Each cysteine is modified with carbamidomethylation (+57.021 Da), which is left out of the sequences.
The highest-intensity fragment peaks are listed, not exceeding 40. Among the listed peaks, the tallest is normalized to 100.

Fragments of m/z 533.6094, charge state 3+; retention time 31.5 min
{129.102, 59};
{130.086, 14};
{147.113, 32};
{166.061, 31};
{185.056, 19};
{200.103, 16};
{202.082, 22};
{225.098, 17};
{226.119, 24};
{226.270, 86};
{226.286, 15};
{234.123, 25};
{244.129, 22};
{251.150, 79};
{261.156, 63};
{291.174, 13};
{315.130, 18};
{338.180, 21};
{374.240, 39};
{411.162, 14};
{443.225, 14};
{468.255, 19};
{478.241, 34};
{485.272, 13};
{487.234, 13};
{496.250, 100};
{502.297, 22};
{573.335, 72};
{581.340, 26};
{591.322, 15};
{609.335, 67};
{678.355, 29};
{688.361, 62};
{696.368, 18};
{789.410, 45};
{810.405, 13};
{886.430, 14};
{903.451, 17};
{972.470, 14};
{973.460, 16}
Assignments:
y1 +K: 147.11
y2 +N: 261.16
y3 +L: 374.24
y4 +Q: 502.30
y5 +A: 573.34
y6 +D: 688.36
y7 +T: 789.41
y8 +N: 903.45
b2 +IH: 251.15
b3 +S: 338.18
b5 +TG: 496.25
b6 +I: 609.34
b7 +S: 696.37
b8 +N: 810.41
y1-18: 129.10
y1-17: 130.09
y2-17: 244.13
y4-17: 485.27
y8-17: 886.43
y8-18(2+): 443.23
y9-18: 972.47
y9-17: 973.46
y9-17(2+): 487.23
b5-18: 478.24
b6-18: 591.32
b7-18: 678.36
a5: 468.26
a6: 581.34
int(AQ): 200.10
int(SN): 202.08
int(HS): 225.10
int(DAQ): 315.13
Proposed peptide: IHSTGISNTDAQLNK 99%
Mods: none
Share of listed intensity explained: 82%
Protein: DNA-directed RNA polymerase subunit alpha (rpoA, Q8HUH2)
Location: 427-441

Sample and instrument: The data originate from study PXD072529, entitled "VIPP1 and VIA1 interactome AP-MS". The study's record names Synechocystis sp. PCC 6803 and Chlamydomonas reinhardtii. Sample conditions: extract: co-immunoprecipitation eluate, in-gel trypsin digest. For digestion, trypsin was used. Fragmentation was carried out by HCD.